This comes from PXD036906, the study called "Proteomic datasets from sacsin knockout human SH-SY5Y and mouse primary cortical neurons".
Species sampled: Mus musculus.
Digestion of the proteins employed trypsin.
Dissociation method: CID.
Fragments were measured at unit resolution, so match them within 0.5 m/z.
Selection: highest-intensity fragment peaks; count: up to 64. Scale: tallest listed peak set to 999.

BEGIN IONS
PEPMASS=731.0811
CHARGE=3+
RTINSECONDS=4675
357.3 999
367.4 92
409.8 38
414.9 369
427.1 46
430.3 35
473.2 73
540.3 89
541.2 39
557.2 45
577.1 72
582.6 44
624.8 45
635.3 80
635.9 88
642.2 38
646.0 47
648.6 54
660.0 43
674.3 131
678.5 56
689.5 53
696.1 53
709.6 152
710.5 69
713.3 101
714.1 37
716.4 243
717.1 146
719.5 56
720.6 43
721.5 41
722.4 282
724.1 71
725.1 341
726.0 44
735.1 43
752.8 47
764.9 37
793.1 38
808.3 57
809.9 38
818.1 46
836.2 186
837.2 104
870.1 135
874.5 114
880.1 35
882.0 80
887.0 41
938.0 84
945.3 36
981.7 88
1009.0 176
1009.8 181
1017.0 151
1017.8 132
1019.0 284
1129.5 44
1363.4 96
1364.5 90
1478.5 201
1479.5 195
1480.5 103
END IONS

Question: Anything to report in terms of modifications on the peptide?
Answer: Yep: a TMT 6/10/11-plex tag on the N-terminus.

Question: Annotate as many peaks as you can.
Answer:
557.2  y4
713.3  y6
357.3  y6(2+)
414.9  y7(2+)
678.5  y12(2+)
938.0  y17(2+)
430.3  b2
577.1  b3
735.1  b5
836.2  b6
624.8  b10(2+)
1363.4  b11
1478.5  b12
874.5  b15(2+)
1009.0  b17(2+)
427.1  y3-NH3
540.3  y4-NH3
717.1  b5-H2O
1129.5  b9-H2O
725.1  p-H2O(3+)
541.2  y4-NH3 isotope
837.2  b6 isotope
1364.5  b11 isotope
1479.5  b12 isotope

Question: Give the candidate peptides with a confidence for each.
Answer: [+229.1629]-SLFSATPLTTDDGVLLRR
Confidence: very high, 99%

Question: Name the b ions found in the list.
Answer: b2, b3, b5, b6, b10, b11, b12, b15 and b17.

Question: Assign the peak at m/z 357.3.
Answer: The ion y6(2+) gives the peak at m/z 357.3; it corresponds to the last 6 residues (GVLLRR), charge 2+.